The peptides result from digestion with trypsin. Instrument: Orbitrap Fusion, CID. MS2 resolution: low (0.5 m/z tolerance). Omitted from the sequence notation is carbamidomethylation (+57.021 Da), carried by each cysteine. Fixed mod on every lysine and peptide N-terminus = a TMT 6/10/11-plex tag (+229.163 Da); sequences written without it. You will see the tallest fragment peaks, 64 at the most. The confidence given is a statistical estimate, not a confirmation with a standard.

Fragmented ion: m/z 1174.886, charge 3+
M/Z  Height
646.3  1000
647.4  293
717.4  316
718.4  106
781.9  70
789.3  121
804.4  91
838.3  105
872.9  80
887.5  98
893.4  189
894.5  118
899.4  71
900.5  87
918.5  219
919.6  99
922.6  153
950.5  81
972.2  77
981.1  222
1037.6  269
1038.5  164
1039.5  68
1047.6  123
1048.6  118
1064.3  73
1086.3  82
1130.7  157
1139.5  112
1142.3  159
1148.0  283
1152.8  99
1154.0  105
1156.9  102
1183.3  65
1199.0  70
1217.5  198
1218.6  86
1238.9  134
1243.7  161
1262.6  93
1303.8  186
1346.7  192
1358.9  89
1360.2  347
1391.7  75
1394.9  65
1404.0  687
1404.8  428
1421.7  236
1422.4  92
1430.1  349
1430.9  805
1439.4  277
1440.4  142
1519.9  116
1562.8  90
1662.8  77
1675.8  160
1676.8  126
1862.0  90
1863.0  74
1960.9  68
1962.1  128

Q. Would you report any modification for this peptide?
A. The answer is no.

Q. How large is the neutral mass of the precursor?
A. 3521.636 Da = 3 × (m/z − 1.00728).

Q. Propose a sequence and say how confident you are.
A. SAMCLTGSPQEQGVSVVSEEGLENSAPESASR
Probability: 99%
Could also be: none in contention

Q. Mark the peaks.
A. 646.3 (y6), 717.4 (y7), 804.4 (y8), 918.5 (y9), 1047.6 (y10), 1217.5 (y12), 1346.7 (y13), 1562.8 (y15), 781.9 (y15²⁺), 1243.7 (y24²⁺), 893.4 (b6), 950.5 (b7), 1037.6 (b8), 1262.6 (b10), 1391.7 (b11), 1519.9 (b12), 1675.8 (b14), 1862.0 (b16), 1960.9 (b17), 981.1 (b17²⁺), 1154.0 (b20²⁺), 1238.9 (b22²⁺), 1360.2 (b24²⁺), 1404.0 (b25²⁺), 1439.4 (b26²⁺), 900.5 (y9-H2O), 972.2 (b17-H2O²⁺), 1394.9 (b25-H2O²⁺), 1430.1 (b26-H2O²⁺), 922.6 (b16-H2O²⁺ or a7), 647.4 (y6 iso1), 718.4 (y7 iso1), 894.5 (b6 iso1), 919.6 (y9 iso1), 1038.5 (b8 iso1), 1218.6 (y12 iso1), 1676.8 (b14 iso1), 1863.0 (b16 iso1)

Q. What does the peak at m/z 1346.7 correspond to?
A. m/z 1346.7 is y13: the last 13 residues (EGLENSAPESASR), charge 1+.

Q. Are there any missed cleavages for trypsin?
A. Count: 0.